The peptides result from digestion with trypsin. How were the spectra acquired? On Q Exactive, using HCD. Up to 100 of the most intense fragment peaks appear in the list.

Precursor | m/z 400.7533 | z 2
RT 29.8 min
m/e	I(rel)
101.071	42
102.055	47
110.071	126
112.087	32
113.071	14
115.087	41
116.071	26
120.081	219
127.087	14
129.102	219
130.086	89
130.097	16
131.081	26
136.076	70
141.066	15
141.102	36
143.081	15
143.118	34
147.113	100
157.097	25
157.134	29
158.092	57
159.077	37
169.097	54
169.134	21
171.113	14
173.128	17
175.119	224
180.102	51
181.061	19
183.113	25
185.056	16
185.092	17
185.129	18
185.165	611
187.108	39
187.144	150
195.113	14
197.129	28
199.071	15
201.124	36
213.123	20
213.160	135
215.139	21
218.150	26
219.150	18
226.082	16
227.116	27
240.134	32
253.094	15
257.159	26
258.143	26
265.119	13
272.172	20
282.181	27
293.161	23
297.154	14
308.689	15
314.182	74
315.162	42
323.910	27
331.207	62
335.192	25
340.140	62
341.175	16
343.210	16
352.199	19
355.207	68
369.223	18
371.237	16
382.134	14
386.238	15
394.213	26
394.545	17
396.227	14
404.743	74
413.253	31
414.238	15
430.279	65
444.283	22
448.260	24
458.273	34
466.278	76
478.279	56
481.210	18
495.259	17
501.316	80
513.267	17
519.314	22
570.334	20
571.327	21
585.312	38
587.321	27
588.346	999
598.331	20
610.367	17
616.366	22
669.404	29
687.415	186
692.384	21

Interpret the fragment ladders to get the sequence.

Precursor neutral mass is 799.492 Da (m/z 400.7533, charge state 2+).

In the y series, reading runs from the C-terminus and begins at water plus a proton (19.018):
y1 175.119: +156.101 = R
y? 331.207: +156.088 = perhaps R, or G + V (order unknown)
y? 430.279: +99.072 = V
y? 501.316: +71.037 = A
y? 588.346: +87.030 = S
y? 687.415: +99.069 = V
Delta (MH+ - last y): 113.08 = L/I

Reading, N- to C-terminus: LVSAV[156.088]R (unresolved stretches are given as masses). L stands for leucine or isoleucine, which have the same mass.

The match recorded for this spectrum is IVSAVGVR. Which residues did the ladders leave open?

156.088 Da is GV, whose residues add up to 156.090.
The whole peptide comes to 799.492 Da, against 799.492 measured.

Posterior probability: 99%
Assigned peaks: 588.346 [y_6]; 185.165 [a_2]; 175.119 [y_1]; 129.102 [VG-CO internal]; 687.415 [y_7]; 213.160 [b_2]; 501.316 [y_5]; 314.182 [y_3-NH3]; 430.279 [y_4]; 331.207 [y_3]; 158.092 [y_1-NH3]; 169.097 [VS-H2O internal]; 187.108 [VS internal]; 159.077 [SA internal]; 143.118 [AV-CO internal]; 112.087 [imm R-NH3]; 240.134 [VSA-H2O internal]; 413.253 [y_4-NH3]; 669.404 [y_7-H2O]; 282.181 [b_3-H2O]; 257.159 [y_2-NH3]; 131.081 [SA-CO internal]; 258.143 [VSA internal]; 157.097 [VG internal]; 570.334 [y_6-H2O]; 141.066 [SA-H2O internal]; 171.113 [AV internal]